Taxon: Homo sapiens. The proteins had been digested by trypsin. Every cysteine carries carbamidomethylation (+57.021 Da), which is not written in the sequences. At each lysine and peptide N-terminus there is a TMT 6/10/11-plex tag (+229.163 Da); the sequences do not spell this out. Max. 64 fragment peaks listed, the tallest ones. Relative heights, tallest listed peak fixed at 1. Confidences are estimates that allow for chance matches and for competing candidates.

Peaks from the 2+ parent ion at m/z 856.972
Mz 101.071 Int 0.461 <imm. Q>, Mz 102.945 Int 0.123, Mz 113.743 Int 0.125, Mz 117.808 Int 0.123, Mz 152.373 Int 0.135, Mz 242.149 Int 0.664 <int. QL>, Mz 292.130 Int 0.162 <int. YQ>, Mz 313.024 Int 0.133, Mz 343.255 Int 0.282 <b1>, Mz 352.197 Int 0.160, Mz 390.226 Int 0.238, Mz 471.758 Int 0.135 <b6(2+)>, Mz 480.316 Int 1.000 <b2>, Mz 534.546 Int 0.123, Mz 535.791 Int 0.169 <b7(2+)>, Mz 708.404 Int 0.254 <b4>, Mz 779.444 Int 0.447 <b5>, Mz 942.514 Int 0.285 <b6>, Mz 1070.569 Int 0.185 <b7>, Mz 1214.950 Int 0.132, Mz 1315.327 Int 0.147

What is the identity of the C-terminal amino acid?
It is alanine (A).

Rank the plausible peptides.
IHPMAYQLQLQAA
Confidence: 99%

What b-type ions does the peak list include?
b1, b2, b4, b5, b6 and b7.

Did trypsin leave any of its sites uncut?
No.